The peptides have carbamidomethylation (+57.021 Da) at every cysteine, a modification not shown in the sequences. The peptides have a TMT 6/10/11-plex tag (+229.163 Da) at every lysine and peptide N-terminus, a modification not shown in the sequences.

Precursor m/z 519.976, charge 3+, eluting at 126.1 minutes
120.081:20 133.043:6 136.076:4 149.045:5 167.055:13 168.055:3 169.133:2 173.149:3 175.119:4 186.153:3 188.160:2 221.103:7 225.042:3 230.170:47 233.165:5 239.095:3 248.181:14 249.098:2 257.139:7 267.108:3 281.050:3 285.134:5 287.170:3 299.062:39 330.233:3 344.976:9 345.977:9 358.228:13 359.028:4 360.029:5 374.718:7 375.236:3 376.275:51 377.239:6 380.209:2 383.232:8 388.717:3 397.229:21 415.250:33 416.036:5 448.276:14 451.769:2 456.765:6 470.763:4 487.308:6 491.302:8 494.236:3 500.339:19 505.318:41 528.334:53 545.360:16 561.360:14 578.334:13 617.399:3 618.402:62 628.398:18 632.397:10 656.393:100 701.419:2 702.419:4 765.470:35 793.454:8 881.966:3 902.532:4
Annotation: 656.393 [b4+], 618.402 [y3+], 528.334 [b3+], 376.275 [y1+], 230.170 [cleaved tag], 505.318 [y2+], 765.470 [y4+], 415.250 [b2+], 397.229 [b5++], 120.081 [F immonium], 500.339 [a3+], 628.398 [a4+], 358.228 [b1+], 793.454 [b5+], 257.139 [internal-HF-CO], 487.308 [y2-H2O+], 285.134 [internal-HF], 902.532 [y5+], 470.763 [b6++], 388.717 [b5-NH3++], 330.233 [a1+], 451.769 [y5++]
Top hit: QGLQHFLEK
Probability: 0.99
Molecular formula: C66[13C]8H118N16[15N]2O18
Calculated mass: 1556.9081 Da
Share of listed intensity explained: 66%
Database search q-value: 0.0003
Observed mass: 1556.906 Da
Order taken from the database: none

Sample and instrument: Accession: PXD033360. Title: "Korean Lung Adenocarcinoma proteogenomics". The biological material was derived from Homo sapiens. Sample conditions: material: lung tissue; clinical group: never-smoker lung adenocarcinoma without EGFR or ALK alteration; extract: tryptic peptides, high-pH reversed-phase fraction, global proteome; fraction: 10. Digestion protease: trypsin. Fragmentation by HCD; spectra measured on Q Exactive.